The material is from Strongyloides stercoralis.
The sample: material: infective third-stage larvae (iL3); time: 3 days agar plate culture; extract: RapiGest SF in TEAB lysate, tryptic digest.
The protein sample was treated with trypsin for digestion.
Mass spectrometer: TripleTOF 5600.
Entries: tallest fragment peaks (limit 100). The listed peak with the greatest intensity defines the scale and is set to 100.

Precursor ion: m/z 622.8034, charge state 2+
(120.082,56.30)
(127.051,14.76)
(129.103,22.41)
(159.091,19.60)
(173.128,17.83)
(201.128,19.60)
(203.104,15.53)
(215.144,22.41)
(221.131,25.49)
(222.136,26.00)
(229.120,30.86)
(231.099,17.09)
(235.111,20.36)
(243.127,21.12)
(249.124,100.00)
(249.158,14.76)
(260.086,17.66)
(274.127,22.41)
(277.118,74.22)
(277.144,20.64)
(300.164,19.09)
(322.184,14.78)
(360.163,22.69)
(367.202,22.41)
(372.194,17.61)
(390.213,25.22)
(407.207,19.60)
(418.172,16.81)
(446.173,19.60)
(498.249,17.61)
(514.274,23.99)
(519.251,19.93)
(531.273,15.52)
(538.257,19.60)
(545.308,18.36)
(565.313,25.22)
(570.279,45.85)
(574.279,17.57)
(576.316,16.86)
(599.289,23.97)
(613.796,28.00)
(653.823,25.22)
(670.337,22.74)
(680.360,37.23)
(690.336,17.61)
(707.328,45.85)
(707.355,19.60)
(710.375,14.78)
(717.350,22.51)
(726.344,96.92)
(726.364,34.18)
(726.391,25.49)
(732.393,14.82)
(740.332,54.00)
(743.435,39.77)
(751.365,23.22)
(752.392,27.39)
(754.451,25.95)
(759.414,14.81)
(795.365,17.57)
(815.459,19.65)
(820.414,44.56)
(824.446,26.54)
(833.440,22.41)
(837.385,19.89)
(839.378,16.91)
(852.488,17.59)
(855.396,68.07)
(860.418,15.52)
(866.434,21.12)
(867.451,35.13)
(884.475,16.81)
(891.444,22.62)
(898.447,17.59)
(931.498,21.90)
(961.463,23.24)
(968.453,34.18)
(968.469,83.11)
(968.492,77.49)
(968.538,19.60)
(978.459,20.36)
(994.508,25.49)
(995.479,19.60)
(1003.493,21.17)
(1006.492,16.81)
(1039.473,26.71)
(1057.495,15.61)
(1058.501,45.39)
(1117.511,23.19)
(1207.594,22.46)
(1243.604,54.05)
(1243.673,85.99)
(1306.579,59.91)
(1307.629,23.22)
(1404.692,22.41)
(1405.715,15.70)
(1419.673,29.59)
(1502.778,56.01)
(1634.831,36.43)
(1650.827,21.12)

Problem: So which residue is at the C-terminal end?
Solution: Lysine (K)

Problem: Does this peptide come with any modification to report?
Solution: No, none to report.

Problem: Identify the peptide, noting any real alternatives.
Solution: FEIEPDFYGK
Match confidence: 0.99

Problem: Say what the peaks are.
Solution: y3 (367.202), y4 (514.274), y6 (726.344), y7 (855.396), y8 (968.469), b2 (277.118), b3 (390.213), b4 (519.251), y1-H2O (129.103), y7-H2O (837.385), b3-H2O (372.194), a2 (249.124), prec-H2O++ (613.796), immonium F (120.082)

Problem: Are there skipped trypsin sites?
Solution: No site was missed.

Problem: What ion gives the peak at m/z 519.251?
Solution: The peak at m/z 519.251 is assigned to b4, which represents the first 4 residues (FEIE), charge 1+.